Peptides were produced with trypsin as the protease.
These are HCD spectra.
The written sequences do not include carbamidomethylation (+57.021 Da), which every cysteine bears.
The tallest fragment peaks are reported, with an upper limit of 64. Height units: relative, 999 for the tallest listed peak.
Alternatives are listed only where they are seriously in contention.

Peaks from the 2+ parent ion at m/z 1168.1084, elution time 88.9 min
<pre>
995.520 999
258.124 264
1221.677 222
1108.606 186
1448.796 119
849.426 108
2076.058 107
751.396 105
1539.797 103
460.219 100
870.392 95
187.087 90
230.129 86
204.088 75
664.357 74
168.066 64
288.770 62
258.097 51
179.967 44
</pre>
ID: AWIDTNDAGAVLIPFSGAFELK 90%
Calculated mass: 2334.1896 Da
Error: +5.4 ppm
Share of listed intensity explained: 73%
Bonds covered: 7 of 21
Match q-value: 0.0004
Order not shown by the fragments: A1-W2, I3-A8, G9-V11, P14-F15, G17-K22
Ions assigned: 664.36 [y6], 751.40 [y7], 995.52 [y9], 1108.61 [y10], 1221.68 [y11], 1448.80 [y14], 258.12 [b2], 230.13 [a2], 460.22 [internal PFSGA]